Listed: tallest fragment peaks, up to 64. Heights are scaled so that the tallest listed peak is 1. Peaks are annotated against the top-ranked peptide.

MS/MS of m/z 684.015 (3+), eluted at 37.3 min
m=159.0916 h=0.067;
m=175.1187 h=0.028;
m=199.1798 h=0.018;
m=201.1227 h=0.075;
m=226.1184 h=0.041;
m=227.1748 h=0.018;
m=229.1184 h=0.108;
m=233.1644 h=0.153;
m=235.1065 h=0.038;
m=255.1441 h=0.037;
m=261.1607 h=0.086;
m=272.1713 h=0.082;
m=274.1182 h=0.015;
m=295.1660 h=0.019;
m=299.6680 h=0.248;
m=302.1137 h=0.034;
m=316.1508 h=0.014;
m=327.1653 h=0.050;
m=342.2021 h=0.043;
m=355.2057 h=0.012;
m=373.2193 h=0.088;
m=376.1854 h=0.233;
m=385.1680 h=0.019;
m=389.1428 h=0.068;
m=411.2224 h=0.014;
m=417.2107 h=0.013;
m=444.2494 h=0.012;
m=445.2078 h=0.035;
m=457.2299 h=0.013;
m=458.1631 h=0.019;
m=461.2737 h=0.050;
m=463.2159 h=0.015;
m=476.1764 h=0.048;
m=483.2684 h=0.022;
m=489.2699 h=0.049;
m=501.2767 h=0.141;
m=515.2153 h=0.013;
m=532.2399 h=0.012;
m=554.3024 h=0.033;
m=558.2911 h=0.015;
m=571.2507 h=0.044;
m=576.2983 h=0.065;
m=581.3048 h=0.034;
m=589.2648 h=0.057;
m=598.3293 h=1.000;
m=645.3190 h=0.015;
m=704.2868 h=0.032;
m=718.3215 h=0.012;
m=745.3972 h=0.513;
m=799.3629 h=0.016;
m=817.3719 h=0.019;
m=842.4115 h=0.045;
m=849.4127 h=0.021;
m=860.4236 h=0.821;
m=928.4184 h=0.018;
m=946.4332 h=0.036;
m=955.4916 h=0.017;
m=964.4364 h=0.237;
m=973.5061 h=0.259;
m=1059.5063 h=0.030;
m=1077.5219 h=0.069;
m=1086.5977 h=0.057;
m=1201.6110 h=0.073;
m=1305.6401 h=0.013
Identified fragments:
175.1187 → y1
272.1713 → y2
373.2193 → y3
501.2767 → y4
598.3293 → y5
299.6680 → y5 2+
745.3972 → y6
860.4236 → y7
973.5061 → y8
1086.5977 → y9
1201.6110 → y10
261.1607 → b2
376.1854 → b3
489.2699 → b4
576.2983 → b5
849.4127 → b7
964.4364 → b8
1077.5219 → b9
1305.6401 → b11
255.1441 → y2-NH3
355.2057 → y3-H2O
483.2684 → y4-H2O
581.3048 → y5-NH3
842.4115 → y7-H2O
955.4916 → y8-H2O
558.2911 → b5-H2O
645.3190 → b6-H2O
946.4332 → b8-H2O
1059.5063 → b9-H2O
233.1644 → a2
461.2737 → a4
199.1798 → int(LL-CO)
201.1227 → int(LS)
226.1184 → int(PQ)
227.1748 → int(LL)
229.1184 → int(LD)
274.1182 → int(SW)
302.1137 → int(WD)
316.1508 → int(DLS)
327.1653 → int(PQT)
342.2021 → int(LDL)
389.1428 → int(SWD)
457.2299 → int(DLLD)
476.1764 → int(SSWD)
159.0916 → Imm-W
Candidate peptides:
1) FLDLSSWDLLDFPQTPR	0.99
Modifications: none
Elemental formula: C96H140N22O28
Calculated mass: 2049.0207 Da
Cleavages seen: 14 of 16
Observed mass: 2049.023 Da
Residues whose order the peaks leave open: F1-L2, S6-W7

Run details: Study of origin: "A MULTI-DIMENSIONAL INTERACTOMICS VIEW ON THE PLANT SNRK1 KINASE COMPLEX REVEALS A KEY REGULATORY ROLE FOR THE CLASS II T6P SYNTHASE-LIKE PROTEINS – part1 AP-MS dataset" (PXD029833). organism=Arabidopsis thaliana. Proteins were digested with trypsin.